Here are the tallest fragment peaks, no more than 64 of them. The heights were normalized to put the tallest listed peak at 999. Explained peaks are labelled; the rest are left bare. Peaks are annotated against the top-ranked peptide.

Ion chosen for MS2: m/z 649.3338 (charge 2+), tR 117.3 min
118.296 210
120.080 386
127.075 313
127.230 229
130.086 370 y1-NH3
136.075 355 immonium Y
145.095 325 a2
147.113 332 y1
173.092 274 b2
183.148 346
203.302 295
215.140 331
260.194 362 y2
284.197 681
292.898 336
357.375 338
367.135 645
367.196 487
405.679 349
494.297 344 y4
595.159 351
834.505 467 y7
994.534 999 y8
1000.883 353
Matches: {"ATMC(+57.02)NLLAYLK": "99%"}
Chemical formula: C57H96N14O16S2
Backbone bonds with an ion: 6 of 10
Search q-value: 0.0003
Precursor neutral mass: 1296.653 Da
Residues the ladder does not order: A1-T2, N5-L7, A8-Y9

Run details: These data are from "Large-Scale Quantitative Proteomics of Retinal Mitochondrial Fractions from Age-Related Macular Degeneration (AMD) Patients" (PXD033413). Sample species: Homo sapiens. Sample details: material: retinal pigment epithelium, organelle-enriched fraction; clinical group: no AMD (Minnesota Grading System stage 1). The peptides come from proteins digested with trypsin. The data come from Orbitrap Fusion Lumos.